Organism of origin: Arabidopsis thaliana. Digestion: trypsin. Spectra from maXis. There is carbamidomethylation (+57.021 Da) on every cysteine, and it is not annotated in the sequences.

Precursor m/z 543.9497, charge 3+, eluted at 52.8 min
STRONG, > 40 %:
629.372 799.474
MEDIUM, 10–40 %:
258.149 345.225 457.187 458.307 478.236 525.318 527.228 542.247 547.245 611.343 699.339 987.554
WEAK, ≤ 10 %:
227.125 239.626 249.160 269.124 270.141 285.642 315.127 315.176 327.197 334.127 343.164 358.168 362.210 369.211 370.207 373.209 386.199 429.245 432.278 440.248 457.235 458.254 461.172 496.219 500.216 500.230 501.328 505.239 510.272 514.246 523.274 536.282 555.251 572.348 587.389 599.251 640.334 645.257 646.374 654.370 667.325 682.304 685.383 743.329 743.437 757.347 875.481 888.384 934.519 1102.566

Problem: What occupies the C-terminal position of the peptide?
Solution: Residue: arginine (R).

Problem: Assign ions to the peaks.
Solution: y3 at 345.225 | y4 at 458.307 | y5 at 572.348 | y6 at 629.372 | y8 at 799.474 | y10 at 987.554 | y11 at 1102.566 | b5 at 386.199 | b6 at 457.235 | b11 at 888.384 | b7-H2O at 510.272 | b9-H2O at 682.304 | a6 at 429.245 | GAAD internal at 315.127

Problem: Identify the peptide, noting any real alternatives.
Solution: AAVSGAADGMGLGNILGR (confidence 0.99)

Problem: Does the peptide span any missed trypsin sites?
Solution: The peptide contains none.